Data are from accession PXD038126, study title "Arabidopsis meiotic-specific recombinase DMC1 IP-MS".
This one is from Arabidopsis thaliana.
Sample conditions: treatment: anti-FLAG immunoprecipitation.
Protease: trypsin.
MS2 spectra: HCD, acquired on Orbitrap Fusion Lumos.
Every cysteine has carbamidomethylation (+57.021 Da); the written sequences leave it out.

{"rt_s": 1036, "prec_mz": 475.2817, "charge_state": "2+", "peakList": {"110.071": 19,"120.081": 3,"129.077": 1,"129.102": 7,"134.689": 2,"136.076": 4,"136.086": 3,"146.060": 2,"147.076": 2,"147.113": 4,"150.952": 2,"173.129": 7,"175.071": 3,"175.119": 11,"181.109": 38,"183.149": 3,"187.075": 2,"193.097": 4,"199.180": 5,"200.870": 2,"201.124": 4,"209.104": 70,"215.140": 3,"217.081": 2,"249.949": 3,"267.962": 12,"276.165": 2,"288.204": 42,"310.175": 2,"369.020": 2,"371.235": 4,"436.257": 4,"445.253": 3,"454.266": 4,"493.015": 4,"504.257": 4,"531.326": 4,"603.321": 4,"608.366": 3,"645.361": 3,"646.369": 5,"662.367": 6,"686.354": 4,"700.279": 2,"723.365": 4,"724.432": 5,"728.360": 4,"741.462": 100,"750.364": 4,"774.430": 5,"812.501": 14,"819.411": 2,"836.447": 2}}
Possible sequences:
* HAPIKDLR	0.98
PTMs: none
Calculated mass: 948.5505 Da
Precursor error: -1.7 ppm
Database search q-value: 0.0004
Fragment assignments:
Imm-H 110.07
y(1) 175.12
a(2) 181.11
b(2) 209.10
y(2) 288.20
y(6)²⁺ 371.24
int(PIKD) 454.27
y(4) 531.33
b(6) 662.37
y(6)-NH3 724.43
y(6) 741.46
y(7) 812.50